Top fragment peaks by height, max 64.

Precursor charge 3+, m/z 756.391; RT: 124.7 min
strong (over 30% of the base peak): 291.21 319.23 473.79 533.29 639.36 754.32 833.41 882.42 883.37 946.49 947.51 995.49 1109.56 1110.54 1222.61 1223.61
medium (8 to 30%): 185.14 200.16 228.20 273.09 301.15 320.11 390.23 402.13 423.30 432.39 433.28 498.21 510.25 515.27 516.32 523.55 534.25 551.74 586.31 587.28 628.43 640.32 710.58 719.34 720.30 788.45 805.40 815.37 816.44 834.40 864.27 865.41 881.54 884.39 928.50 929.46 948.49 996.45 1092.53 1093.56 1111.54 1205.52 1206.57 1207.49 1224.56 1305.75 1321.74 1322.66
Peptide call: (ac)-IYLTADNLVLNLQDESFTR - 0.40
Precursor neutral mass: 2266.151 Da
Fragment assignments:
946.49	b8
1109.56	y9
1222.61	y10
882.42	y7
1223.61	y10 isotope
947.51	b8 isotope
833.41	b7
754.32	y6
319.23	b2
291.21	a2
995.49	y8
1110.54	y9 isotope
639.36	y5
473.79	b8^2+
883.37	y7 isotope
533.29	b4
432.39	b3
515.27	b4-H2O
834.40	b7 isotope
996.45	y8 isotope
510.25	y4
586.31	b5-H2O
719.34	b6
1321.74	y11
301.15	b2-H2O
865.41	y7-NH3
1092.53	y9-NH3
1322.66	y11 isotope
928.50	b8-H2O
805.40	a7
720.30	b6 isotope
523.55	b9^2+
816.44	b7-NH3
516.32	b4-H2O isotope
433.28	b3 isotope
423.30	y3
640.32	y5 isotope
587.28	b5-H2O isotope
498.21	y8^2+
534.25	b4 isotope
815.37	b7-H2O or b14^2+

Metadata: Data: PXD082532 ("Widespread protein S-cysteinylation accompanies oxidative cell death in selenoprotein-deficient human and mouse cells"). The study's record names Homo sapiens and Mus musculus. Enzyme: trypsin. Instrument and fragmentation method: Orbitrap Fusion Lumos, HCD. MS2 resolution: low (0.5 m/z tolerance).